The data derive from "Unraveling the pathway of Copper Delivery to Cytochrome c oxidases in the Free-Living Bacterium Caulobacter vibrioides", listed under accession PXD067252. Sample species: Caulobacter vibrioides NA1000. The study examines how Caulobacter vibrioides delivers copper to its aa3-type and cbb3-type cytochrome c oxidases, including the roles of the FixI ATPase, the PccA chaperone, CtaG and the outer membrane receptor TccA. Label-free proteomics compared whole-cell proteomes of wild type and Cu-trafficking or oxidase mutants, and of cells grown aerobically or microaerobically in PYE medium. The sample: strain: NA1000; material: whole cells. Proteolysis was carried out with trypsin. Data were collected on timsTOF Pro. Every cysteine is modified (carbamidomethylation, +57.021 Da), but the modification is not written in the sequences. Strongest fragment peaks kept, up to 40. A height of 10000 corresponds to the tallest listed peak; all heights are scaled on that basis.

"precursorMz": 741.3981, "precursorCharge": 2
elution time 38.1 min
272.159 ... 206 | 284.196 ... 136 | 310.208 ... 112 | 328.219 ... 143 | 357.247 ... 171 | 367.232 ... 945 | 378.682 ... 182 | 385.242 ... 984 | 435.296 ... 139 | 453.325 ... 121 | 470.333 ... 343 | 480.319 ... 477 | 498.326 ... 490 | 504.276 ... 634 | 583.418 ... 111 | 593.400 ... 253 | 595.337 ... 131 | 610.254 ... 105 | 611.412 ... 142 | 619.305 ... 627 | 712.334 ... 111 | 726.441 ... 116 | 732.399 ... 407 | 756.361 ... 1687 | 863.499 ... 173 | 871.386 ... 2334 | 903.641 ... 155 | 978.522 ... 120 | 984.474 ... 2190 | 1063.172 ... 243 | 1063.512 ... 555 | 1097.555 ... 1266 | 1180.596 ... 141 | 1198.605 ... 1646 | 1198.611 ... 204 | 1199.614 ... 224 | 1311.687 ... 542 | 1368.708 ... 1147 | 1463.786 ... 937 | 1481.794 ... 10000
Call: LGLTLLDHDETVR
How sure: 99%
Monoisotopic mass: 1480.7886 Da | Backbone bonds with an ion: 9 of 12 | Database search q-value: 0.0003 | Organism: Caulobacter vibrioides | Order not shown by the fragments: E10-R13
Peak identities:
* 272.159 = int. GLT
* 284.196 = b_3
* 357.247 = a_4
* 367.232 = b_4-H2O
* 378.682 = y_6 2+
* 385.242 = b_4
* 470.333 = a_5
* 480.319 = b_5-H2O
* 498.326 = b_5
* 504.276 = y_4
* 583.418 = a_6
* 593.400 = b_6-H2O
* 611.412 = b_6
* 619.305 = y_5
* 726.441 = b_7
* 732.399 = prec-H2O 2+
* 756.361 = y_6
* 863.499 = b_8
* 871.386 = y_7
* 978.522 = b_9
* 984.474 = y_8
* 1097.555 = y_9
* 1180.596 = y_10-H2O
* 1198.605 = y_10
* 1199.614 = y_10 isotope
* 1311.687 = y_11
* 1368.708 = y_12
* 1481.794 = prec